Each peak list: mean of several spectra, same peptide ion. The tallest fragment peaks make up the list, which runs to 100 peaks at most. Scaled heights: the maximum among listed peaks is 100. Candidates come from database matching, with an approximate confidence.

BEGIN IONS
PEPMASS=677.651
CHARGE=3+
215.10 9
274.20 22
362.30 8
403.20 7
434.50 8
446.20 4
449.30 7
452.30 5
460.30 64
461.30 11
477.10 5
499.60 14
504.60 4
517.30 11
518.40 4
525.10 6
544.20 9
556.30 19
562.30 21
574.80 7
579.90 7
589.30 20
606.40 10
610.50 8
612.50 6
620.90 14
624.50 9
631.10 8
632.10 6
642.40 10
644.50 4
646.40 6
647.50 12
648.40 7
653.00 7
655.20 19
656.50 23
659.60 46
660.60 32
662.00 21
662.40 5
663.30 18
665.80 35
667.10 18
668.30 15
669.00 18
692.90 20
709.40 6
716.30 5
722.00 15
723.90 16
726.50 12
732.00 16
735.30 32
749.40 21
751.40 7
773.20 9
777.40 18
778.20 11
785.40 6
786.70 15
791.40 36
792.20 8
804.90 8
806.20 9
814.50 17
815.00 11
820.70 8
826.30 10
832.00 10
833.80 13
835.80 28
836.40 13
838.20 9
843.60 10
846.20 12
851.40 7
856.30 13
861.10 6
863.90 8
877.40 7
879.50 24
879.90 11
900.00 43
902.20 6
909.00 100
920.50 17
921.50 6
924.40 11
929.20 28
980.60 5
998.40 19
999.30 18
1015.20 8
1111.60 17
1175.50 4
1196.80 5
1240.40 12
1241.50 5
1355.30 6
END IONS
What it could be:
- DVFSLFM(ox)AALEDSEGEVR | 99%
Mods: oxidation on M7
Chemical formula: C88H135N21O32S
Monoisotopic mass: 2029.9303 Da
Matched intensity: 46%
Bonds covered: 14 of 17
Source protein: Probable importin subunit beta-4 (kap123, O60100)
Species: Schizosaccharomyces pombe
Explained peaks: 215.10 is b2, 274.20 is y2, 362.30 is b3, 403.20 is y3, 449.30 is b4, 460.30 is y4, 461.30 is y4 iso1, 517.30 is y9++, 556.30 is b10++, 562.30 is b5, 589.30 is y5, 620.90 is b11++, 662.00 is y12++, 709.40 is b6, 722.00 is b13++, 726.50 is y13-H2O++, 735.30 is y13++, 777.40 is b14-H2O++, 786.70 is b14++, 791.40 is y7, 815.00 is b15++, 856.30 is b7, 879.50 is b16++, 900.00 is y16-H2O++, 909.00 is y16++, 920.50 is y8, 921.50 is y8 iso1, 929.20 is b17++, 998.40 is b9, 1111.60 is b10, 1175.50 is y11

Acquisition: Sample: Schizosaccharomyces pombe. The spectra were recorded with CID fragmentation. Low-resolution MS/MS; allow 0.5 m/z on fragment masses.